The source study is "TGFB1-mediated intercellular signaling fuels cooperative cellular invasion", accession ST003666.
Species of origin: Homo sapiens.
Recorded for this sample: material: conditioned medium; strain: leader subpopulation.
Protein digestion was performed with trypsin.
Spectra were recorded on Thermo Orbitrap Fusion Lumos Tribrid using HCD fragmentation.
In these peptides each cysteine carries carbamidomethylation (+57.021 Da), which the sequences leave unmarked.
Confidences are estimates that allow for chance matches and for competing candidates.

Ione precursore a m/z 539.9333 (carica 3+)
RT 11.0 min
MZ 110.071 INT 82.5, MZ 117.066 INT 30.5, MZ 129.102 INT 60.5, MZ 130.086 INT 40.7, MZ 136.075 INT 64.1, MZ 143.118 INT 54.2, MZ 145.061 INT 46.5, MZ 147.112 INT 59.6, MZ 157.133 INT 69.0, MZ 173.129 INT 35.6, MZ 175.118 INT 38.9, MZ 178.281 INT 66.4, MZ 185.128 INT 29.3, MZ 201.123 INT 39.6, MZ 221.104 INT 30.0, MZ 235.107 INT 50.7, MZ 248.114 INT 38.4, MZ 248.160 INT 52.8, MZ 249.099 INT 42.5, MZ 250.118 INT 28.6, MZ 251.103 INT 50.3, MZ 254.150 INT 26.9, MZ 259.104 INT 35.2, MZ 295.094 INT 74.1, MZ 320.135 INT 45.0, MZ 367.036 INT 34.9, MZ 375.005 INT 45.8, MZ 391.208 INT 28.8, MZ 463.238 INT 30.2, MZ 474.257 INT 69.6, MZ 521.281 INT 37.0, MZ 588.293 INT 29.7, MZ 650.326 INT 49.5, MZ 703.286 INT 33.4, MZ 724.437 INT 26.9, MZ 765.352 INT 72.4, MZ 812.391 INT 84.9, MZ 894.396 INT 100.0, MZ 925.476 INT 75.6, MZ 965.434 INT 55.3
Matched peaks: 147.112 (y1 +K), 248.160 (y2 +T), 474.257 (y4 +PE), 588.293 (y5 +N), 812.391 (y7 +SH), 925.476 (y8 +I), 463.238 (y8(2+)), 145.061 (b2 +SG), 259.104 (b3 +N), 129.102 (y1-H2O), 130.086 (y1-NH3), 117.066 (a2), 110.071 (imm(H)), 136.075 (imm(Y))
Call: SGNYATVISHNPETK - very high
Mods: none | Molecular formula: C69H108N20O25 | Monoisotopic mass: 1616.7794 Da | Precursor mass error: -0.9 ppm | Explained intensity: 39% | Cleavages seen: 8 of 14 | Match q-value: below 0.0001 | Protein's organism: Homo sapiens | Termini: one end was not made by the enzyme | Residues the ladder does not order: S1-G2, Y4-V7, S9-H10, P12-E13